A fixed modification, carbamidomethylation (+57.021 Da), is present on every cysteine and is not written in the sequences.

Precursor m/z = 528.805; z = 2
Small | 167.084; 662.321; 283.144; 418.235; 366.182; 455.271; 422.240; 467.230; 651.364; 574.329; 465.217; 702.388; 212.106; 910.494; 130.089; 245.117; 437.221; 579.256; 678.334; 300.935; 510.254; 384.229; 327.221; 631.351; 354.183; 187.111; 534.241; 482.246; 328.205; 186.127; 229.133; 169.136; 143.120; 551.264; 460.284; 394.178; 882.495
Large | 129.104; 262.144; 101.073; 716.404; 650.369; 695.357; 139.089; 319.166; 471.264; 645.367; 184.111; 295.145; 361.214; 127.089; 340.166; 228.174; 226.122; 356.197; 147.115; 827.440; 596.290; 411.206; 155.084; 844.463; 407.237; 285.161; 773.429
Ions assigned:
130.089: y_1-NH3+
143.120: a_2+
147.115: y_1+
407.237: y_3+
650.369: b_6+
910.494: b_8+
Peptide call: AVRPPEPYK
Confidence: 0.90
Modified residues: none; Monoisotopic mass: 1055.5764 Da; Explained intensity: 9%; Backbone bonds with an ion: 2 of 8; From protein: Large ribosomal subunit protein uL6 (rplF, A0A1D2LJB4); Organism: Brochothrix thermosphacta; Neutral mass: 1055.595 Da; Order not fixed by the main ion series: A1-E6, P7-Y8

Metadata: The proteins underwent trypsin digestion. Which instrument and fragmentation? Q Exactive HF-X and HCD.